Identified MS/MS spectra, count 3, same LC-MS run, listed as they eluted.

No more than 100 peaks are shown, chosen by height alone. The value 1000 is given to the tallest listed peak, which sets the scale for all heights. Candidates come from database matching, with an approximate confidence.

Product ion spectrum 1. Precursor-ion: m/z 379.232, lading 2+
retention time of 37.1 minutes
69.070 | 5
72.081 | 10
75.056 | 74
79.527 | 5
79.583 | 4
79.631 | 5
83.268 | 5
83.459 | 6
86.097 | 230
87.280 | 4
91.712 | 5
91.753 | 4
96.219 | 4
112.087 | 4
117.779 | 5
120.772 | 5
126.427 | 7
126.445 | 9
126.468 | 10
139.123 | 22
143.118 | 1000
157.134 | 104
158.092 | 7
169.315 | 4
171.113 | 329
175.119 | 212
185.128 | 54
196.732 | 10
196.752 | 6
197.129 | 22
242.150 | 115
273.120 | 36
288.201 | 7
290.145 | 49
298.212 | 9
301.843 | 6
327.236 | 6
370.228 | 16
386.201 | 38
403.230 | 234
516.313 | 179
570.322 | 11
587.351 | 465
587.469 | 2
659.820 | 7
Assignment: LGAILDR
Reliability: good, 90%
Not ruled out: IGAILDR (speculative, 5%)
Theoretical neutral mass: 756.4494 Da
Interpreted peaks, taking the likeliest candidate: y1 at 175.12, y2 at 290.15, y3 at 403.23, y4 at 516.31, y5 at 587.35, b2 at 171.11, b3 at 242.15, y1-NH3 at 158.09, y2-NH3 at 273.12, y3-NH3 at 386.20, y5-NH3 at 570.32, a2 at 143.12, p-H2O^2+ at 370.23, internal AI-CO at 157.13, internal AI at 185.13, internal AIL at 298.21, imm L/I at 86.10, imm R-NH3 at 112.09

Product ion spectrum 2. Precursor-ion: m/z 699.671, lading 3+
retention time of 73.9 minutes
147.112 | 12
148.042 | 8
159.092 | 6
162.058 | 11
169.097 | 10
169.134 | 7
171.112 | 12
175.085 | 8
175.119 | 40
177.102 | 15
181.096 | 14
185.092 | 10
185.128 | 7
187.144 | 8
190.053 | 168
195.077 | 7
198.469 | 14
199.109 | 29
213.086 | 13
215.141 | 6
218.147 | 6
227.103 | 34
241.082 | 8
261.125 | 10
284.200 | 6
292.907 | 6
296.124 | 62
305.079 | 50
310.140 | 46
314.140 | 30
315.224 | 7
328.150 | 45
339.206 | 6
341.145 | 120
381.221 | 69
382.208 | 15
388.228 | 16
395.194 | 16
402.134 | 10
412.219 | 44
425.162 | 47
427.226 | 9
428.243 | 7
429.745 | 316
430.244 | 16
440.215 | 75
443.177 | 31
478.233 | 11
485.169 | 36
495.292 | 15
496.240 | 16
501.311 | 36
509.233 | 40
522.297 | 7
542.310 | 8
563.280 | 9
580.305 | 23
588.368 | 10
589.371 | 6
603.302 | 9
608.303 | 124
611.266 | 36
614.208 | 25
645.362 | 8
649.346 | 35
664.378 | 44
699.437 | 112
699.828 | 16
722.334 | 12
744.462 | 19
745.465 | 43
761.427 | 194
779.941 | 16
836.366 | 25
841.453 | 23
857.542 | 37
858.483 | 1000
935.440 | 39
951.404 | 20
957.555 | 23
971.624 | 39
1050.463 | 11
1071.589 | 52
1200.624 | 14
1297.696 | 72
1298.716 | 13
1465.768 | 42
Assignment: [Acetyl]-M[Oxidation]DPTEPAPENVPPYIAAAR
Reliability: firm, 99%
Not ruled out: nothing close
Theoretical neutral mass: 2095.9885 Da
Interpreted peaks: y1 at 175.12, y4 at 388.23, y5 at 501.31, y6 at 664.38, y7 at 761.43, y7^2+ at 381.22, y8 at 858.48, y8^2+ at 429.75, y9 at 957.56, y10 at 1071.59, y11 at 1200.62, y12 at 1297.70, y12^2+ at 649.35, y14 at 1465.77, b1 at 190.05, b2 at 305.08, b3 at 402.13, y8-NH3 at 841.45, b2-CH4SO at 241.08, b4-H2O at 485.17, b5-H2O at 614.21, a1 at 162.06, internal PA at 169.10, internal PT-H2O at 181.10, internal DP-CO at 185.09, internal IA at 185.13, internal PT at 199.11, internal DP at 213.09, internal EP at 227.10, internal PY at 261.13, internal PTE-H2O at 310.14, internal PTE at 328.15, internal PEN at 341.15, internal EPAP at 395.19, internal PENV at 440.22, internal DPTE at 443.18, internal PTEPA at 496.24, internal PAPEN at 509.23, internal PAPENV at 608.30, y8^2+ isotope at 430.24
Looks chimeric with: LGANAILGVSLAVAK, 2+, precursor 698.93. Ions: y1 at 147.11, b2 at 171.11, y2 at 218.15, b5 at 427.23, y6 at 588.37, y8 at 744.46, y9 at 857.54

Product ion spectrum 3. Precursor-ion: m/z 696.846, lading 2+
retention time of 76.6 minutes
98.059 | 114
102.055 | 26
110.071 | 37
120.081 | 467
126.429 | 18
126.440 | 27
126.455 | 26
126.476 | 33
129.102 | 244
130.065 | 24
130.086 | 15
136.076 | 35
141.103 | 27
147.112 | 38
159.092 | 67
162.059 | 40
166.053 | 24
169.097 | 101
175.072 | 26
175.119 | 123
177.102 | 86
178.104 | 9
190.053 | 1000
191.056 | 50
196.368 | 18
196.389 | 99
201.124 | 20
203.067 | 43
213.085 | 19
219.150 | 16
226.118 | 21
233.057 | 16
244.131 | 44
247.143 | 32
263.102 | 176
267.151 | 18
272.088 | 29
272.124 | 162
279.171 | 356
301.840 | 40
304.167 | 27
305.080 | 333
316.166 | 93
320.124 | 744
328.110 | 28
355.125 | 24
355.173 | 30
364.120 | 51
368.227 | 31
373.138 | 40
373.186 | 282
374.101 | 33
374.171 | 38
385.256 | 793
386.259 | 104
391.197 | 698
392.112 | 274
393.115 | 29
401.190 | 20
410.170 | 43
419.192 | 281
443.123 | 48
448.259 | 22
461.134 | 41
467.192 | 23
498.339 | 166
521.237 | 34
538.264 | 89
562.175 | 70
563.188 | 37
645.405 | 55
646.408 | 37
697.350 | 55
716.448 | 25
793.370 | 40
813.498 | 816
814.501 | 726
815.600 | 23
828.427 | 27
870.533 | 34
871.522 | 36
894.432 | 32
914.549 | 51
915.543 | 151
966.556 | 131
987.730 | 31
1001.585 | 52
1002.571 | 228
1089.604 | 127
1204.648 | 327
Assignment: [Acetyl]-M[Oxidation]DSSTPAFIPIR
Reliability: firm, 99%
Not ruled out: nothing close
Theoretical neutral mass: 1391.6755 Da
Interpreted peaks: y1 at 175.12, y3 at 385.26, y4 at 498.34, y5 at 645.41, y6 at 716.45, y7 at 813.50, y8 at 914.55, y9 at 1001.59, b1 at 190.05, b2 at 305.08, b3 at 392.11, y3-NH3 at 368.23, b3-H2O at 374.10, b4-H2O at 461.13, b5-H2O at 562.18, a1 at 162.06, a3 at 364.12, internal PA-CO at 141.10, internal PA at 169.10, internal SS at 175.07, internal DS at 203.07, internal PAF at 316.17, imm F at 120.08, b1 isotope at 191.06, y3 isotope at 386.26, b3 isotope at 393.12, y5 isotope at 646.41, y7 isotope at 814.50

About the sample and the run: The sample derives from Sordaria macrospora. Recorded for this sample: strain: R19027 (wild type); genotype: wild type; genome: PRJNA391581; material: mycelium; time: 7 days; medium: BMM liquid medium; method: trypsin digestion, pH 8. Digestion protease: trypsin.